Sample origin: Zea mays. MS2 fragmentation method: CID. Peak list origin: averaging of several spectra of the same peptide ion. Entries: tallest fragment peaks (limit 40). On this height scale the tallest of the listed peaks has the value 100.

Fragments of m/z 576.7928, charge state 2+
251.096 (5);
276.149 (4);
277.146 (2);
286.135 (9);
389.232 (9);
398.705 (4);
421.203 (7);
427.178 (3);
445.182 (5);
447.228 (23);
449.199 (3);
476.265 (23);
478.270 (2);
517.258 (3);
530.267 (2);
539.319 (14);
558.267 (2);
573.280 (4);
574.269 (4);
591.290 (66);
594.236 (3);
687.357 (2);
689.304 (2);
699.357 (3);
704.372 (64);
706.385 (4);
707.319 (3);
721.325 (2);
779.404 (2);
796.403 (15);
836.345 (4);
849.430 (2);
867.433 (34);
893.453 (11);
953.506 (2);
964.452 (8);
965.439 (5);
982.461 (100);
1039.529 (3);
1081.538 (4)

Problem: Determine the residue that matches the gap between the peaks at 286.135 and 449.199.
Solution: The gap is 163.064, which matches tyrosine (Y), residue mass 163.063.

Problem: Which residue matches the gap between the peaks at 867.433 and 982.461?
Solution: The spacing of 115.028 matches aspartate (D), whose residue mass is 115.027.

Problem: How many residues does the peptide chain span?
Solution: 10 residues long.

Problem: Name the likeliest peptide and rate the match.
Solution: AVDYLN[Deamidated]SLEK [0.99]

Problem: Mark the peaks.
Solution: 276.149 = y2 +EK, 389.232 = y3 +L, 476.265 = y4 +S, 591.290 = y5 +N[Deamidated], 704.372 = y6 +L, 867.433 = y7 +Y, 982.461 = y8 +D, 1081.538 = y9 +V, 286.135 = b3 +AVD, 449.199 = b4 +Y, 573.280 = y5-H2O, 574.269 = y5-NH3, 687.357 = y6-NH3, 849.430 = y7-H2O, 964.452 = y8-H2O, 965.439 = y8-NH3, 421.203 = a4, 277.146 = internal-YL, 445.182 = internal-N[Deamidated]SLE

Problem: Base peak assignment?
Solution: The peak at m/z 982.461 is the ion y8, which here means the last 8 residues (DYLNSLEK), charge 1+.

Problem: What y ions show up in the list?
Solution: y2, y3, y4, y5, y6, y7, y8 and y9.